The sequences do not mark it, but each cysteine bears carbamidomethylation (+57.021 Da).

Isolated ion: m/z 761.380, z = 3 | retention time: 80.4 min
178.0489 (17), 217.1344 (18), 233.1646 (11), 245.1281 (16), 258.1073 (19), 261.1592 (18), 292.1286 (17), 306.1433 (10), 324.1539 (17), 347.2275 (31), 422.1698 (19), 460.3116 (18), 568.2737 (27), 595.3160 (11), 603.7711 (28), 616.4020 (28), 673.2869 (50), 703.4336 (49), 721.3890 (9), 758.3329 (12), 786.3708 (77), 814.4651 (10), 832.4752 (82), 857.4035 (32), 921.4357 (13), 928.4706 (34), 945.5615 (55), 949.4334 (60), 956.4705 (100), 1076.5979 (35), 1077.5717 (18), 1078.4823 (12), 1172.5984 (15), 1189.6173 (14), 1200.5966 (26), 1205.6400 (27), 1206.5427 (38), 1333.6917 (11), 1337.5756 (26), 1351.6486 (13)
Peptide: TREGNDLYQEMIESGVISLK
Est. probability: 99%
Modified residues: none | Molecular formula: C97H160N26O35S | Theoretical neutral mass: 2281.1260 Da | Bond coverage: 11 of 19 | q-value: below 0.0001 | Protein match: ATP synthase subunit beta (A0A7M6UFJ1) | Location: 231-250 | Protein's organism: Nasonia vitripennis
Assignments:
- 258.1073: internal QE
- 292.1286: internal YQ
- 347.2275: y(3)+
- 460.3116: y(4)+
- 603.7711: b(10)++
- 616.4020: y(6)+
- 673.2869: b(6)+
- 703.4336: y(7)+
- 786.3708: b(7)+
- 814.4651: y(8)-H2O+
- 832.4752: y(8)+
- 921.4357: a(8)+
- 945.5615: y(9)+
- 949.4334: b(8)+
- 1076.5979: y(10)+
- 1205.6400: y(11)+
- 1206.5427: b(10)+
- 1333.6917: y(12)+
- 1337.5756: b(11)+

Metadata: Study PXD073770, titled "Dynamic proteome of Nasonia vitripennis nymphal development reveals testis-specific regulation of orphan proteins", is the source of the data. Sample origin: Nasonia vitripennis. Digestion enzyme: trypsin. Analysis was carried out on Q Exactive HF.